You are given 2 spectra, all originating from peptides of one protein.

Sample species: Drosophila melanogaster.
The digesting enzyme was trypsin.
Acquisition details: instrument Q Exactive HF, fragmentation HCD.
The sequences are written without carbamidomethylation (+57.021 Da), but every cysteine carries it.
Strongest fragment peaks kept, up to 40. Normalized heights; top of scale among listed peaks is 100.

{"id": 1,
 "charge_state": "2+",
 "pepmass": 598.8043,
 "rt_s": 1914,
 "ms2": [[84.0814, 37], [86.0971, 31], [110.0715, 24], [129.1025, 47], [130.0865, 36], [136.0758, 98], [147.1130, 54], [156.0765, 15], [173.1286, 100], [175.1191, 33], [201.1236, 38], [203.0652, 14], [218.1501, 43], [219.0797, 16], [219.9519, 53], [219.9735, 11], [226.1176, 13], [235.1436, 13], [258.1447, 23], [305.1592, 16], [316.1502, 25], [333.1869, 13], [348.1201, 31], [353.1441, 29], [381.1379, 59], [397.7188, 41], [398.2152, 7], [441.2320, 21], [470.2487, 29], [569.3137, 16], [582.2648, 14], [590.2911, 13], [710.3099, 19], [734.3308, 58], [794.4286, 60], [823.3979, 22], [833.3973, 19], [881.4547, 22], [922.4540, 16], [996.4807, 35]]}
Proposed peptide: SLDSPQVHASR
Confidence: almost certain, 99%
Assigned peaks:
175.1191,y1
333.1869,y3
470.2487,y4
569.3137,y5
794.4286,y7
397.7188,y7^2
881.4547,y8
441.2320,y8^2
996.4807,y9
201.1236,b2
316.1502,b3
173.1286,a2
590.2911,precursor-NH3^2
86.0971,imm L/I
110.0715,imm H

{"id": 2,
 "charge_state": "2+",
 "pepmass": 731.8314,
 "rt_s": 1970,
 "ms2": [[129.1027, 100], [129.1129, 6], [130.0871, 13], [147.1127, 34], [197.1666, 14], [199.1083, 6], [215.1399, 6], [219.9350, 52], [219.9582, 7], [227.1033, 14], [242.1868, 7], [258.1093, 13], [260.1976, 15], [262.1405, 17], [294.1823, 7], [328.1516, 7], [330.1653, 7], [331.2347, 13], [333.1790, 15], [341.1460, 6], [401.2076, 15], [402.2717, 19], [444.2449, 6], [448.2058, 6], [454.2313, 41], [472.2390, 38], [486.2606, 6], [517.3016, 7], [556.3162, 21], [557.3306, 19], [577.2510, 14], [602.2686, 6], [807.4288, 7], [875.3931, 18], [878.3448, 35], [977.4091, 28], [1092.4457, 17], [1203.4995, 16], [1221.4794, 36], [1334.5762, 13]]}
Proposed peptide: KIEDVGEDEDADK
Confidence: almost certain, 99%
Assigned peaks:
147.1127,y1
262.1405,y2
333.1790,y3
448.2058,y4
577.2510,y5
878.3448,y8
977.4091,y9
1092.4457,y10
1221.4794,y11
1334.5762,y12
242.1868,b2
486.2606,b4
129.1027,y1-H2O
130.0871,y1-NH3

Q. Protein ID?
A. Heat shock protein 83 (Hsp83, P02828).

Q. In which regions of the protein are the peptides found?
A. KIEDVGEDEDADK (242-254), SLDSPQVHASR (662-672).

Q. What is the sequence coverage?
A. 24/717 residues (3%).